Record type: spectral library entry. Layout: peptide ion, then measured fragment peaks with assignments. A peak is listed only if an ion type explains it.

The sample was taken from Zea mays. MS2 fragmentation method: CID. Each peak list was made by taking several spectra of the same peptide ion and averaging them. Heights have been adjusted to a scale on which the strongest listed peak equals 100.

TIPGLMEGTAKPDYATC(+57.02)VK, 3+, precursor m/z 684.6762
187.1388:5 = a2
399.1930:3 = internal PGLM
477.2148:8 = y8^2
507.2537:3 = y4
528.2383:7 = internal PGLME
578.2905:2 = y5
613.2899:100 = y17^3
655.8120:5 = y12^2
656.3140:6 = y12^2 isotope
720.3333:6 = y13^2
741.3473:6 = y6
785.8532:10 = y14^2
842.3924:6 = y15^2
842.8998:7 = y15^2 isotope
856.3716:5 = y7
870.9079:15 = y16^2
910.4242:4 = y17-H2O^2
919.4322:76 = y17^2
953.4262:21 = y8
Estimated confidence: almost certain

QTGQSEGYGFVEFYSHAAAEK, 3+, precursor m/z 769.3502
287.1250:15 = b3
398.1631:40 = b4-NH3
418.2208:33 = y4
485.1858:23 = b5-NH3
489.2640:19 = y5
512.2479:25 = y9^2
576.7637:47 = y10^2
626.3020:77 = y6
631.2603:30 = b6
713.3470:67 = y7
728.3377:18 = y13^2
763.3342:44 = precursor-H2O^3
763.6729:99 = precursor-NH3^3
809.8698:26 = y14^2
838.3809:100 = y15^2
851.3478:21 = b8
876.4050:62 = y8
890.3471:28 = b9-H2O
902.9024:38 = y16^2
903.3963:68 = y16^2 isotope
903.8865:30 = y16^2 2nd isotope
909.3658:16 = b16^2
946.4173:91 = y17^2
980.4262:15 = b18^2
1023.4792:75 = y9
1030.4463:30 = y19-NH3^2
1038.4301:45 = b10-NH3
1038.9510:41 = y19^2
1089.4872:19 = y20^2
1152.5151:38 = y10
1153.5300:42 = y10 isotope
1154.5035:20 = b11
1251.5833:15 = y11
Estimated confidence: almost certain

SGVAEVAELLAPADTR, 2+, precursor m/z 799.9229
276.1646:7 = y2
315.1618:11 = b4
355.1520:5 = internal APAD
416.2074:10 = a5
426.1932:10 = b5-H2O
444.2009:31 = b5
515.2744:13 = a6
525.2551:12 = b6-H2O
543.2692:30 = b6
559.2751:96 = y5
586.3123:7 = a7
596.2940:6 = b7-H2O
614.3038:25 = b7
630.3099:100 = y6
715.3468:5 = a8
725.3382:12 = b8-H2O
743.3478:45 = b8
743.3931:68 = y7
790.9043:8 = precursor-H2O^2
838.4172:9 = b9-H2O
969.5145:24 = b10
985.5183:39 = y9
1040.5522:12 = b11
1056.5536:56 = y10
1155.6216:15 = y11
1284.6646:11 = y12
Estimated confidence: almost certain